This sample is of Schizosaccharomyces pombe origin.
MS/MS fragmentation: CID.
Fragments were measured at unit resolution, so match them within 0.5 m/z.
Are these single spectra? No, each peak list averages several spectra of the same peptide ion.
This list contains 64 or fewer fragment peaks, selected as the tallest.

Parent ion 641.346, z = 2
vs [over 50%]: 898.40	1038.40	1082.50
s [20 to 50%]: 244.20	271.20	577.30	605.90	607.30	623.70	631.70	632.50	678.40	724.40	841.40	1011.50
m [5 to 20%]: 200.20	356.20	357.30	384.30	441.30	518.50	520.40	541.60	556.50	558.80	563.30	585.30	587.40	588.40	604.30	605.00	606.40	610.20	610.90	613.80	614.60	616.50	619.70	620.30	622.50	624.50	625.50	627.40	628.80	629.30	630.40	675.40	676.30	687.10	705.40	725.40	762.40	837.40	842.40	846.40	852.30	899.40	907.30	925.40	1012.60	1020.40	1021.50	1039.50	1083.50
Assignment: AQALGYASYLPK - 99%
Modifications: none | Formula: C60H92N14O17 | Monoisotopic mass: 1280.6765 Da | Explained intensity: 60% | From protein: Mitochondrial inner membrane m-AAA protease component yta12 (yta12, Q9HGM3) | Protein positions: 587-598
Fragment matches: 200.20 (b2), 244.20 (y2), 271.20 (b3), 356.20 (a4), 357.30 (y3), 384.30 (b4), 441.30 (b5), 520.40 (y4), 604.30 (b6), 605.90 (y11^2), 607.30 (y5), 632.50 (precursor-H2O^2), 675.40 (b7), 678.40 (y6), 762.40 (b8), 841.40 (y7), 842.40 (y7 M+1), 898.40 (y8), 899.40 (y8 M+1), 907.30 (b9-H2O), 925.40 (b9), 1011.50 (y9), 1012.60 (y9 M+1), 1020.40 (b10-H2O), 1038.40 (b10), 1039.50 (b10 M+1), 1082.50 (y10), 1083.50 (y10 M+1)